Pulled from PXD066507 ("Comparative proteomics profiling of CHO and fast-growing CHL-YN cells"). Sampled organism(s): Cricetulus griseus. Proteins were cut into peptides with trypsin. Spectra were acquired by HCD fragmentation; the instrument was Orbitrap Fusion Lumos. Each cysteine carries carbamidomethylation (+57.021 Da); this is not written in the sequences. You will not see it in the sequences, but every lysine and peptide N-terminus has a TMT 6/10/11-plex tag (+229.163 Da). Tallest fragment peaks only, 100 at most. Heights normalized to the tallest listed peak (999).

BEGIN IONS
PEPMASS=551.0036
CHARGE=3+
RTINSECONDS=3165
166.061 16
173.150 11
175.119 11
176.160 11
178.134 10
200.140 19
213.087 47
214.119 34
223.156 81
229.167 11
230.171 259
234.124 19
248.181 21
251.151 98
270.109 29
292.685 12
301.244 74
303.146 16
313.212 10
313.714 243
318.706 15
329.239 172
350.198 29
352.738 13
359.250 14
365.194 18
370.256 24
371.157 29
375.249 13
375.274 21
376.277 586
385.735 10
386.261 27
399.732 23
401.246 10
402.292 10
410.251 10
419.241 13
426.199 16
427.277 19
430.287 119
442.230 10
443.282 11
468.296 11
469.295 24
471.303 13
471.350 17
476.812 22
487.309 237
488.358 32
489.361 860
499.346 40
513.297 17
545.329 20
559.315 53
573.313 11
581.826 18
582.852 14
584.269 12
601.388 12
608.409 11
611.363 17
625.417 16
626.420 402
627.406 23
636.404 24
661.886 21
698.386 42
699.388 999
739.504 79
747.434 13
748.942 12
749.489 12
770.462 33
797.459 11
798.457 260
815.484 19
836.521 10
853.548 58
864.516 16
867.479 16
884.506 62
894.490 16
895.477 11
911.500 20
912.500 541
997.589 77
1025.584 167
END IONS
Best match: VTGPDVNLHLK
How sure: firm
Modifications: only the fixed ones
Theoretical neutral mass: 1649.9870 Da
Matched intensity: 88%
Backbone bonds with an ion: 9 of 10
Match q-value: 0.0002
Precursor neutral mass: 1649.989 Da
Order taken from the database: P4-D5
Explained peaks:
- b5, 699.388
- y2, 489.361
- y1, 376.277
- b7, 912.500
- y3, 626.420
- b6, 798.457
- tag ion, 230.171
- y3^2, 313.714
- b3, 487.309
- b1, 329.239
- b8, 1025.584
- b2, 430.287
- internal-LH, 251.151
- internal-LH-28, 223.156
- y4, 739.504
- a8, 997.589
- a1, 301.244
- a7, 884.506
- y5, 853.548
- internal-PD, 213.087
- internal-VN, 214.119
- a6, 770.462
- internal-TGPD, 371.157
- internal-GPD, 270.109
- y4^2, 370.256
- b3-18, 469.295
- y6^2, 476.812
- y10^2, 661.886
- prec-17^3, 545.329
- y5^2, 427.277
- internal-NLH, 365.194
- b9^2, 581.826
- y9^2, 611.363
- y2-18, 471.350
- internal-PDVN, 426.199
- b7-18, 894.490
- y1-17, 359.250
- y8^2, 582.852
- y3-18, 608.409
- y6-17^2, 468.296
- b7-17, 895.477
- b9-17^2, 573.313
- y5-17, 836.521
- internal-DVNL, 442.230
- a2, 402.292